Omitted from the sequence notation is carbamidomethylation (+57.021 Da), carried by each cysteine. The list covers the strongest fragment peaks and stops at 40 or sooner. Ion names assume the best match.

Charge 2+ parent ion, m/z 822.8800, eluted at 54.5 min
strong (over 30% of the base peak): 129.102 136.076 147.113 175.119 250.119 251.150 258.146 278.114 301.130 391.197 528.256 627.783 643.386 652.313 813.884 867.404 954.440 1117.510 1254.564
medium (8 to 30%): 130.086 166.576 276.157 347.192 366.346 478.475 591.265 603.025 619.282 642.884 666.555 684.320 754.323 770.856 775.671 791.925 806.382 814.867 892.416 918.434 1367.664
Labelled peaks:
y1: 147.113
y2: 276.157
y3: 347.192
y5: 591.265
y6: 754.323
y7: 867.404
y8: 954.440
y9: 1117.510
y10: 1254.564
y10++: 627.783
y11: 1367.664
y11++: 684.320
b2: 278.114
b3: 391.197
b4: 528.256
y1-H2O: 129.102
y1-NH3: 130.086
y2-H2O: 258.146
y10-NH3++: 619.282
a2: 250.119
p-H2O++: 813.884
int LH: 251.150
int HY: 301.130
Imm-Y: 136.076
Plausible peptides:
  NYLHYSLYDQ(deam)AEK 99%
Elemental formula: C75H105N17O25
Precursor mass error: -0.8 ppm
Matched intensity: 76%
Bond coverage: 10 of 12
Protein's organism: Homo sapiens
Order not fixed by the main ion series: N1-Y2, D9-Q10

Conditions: The origin of the sample is Homo sapiens. Recorded for this sample: run type: fraction series; strain: HEK293; material: cells; dose: 25 µg peptide; fraction: 03. Digested with trypsin. How were the ions fragmented? By HCD.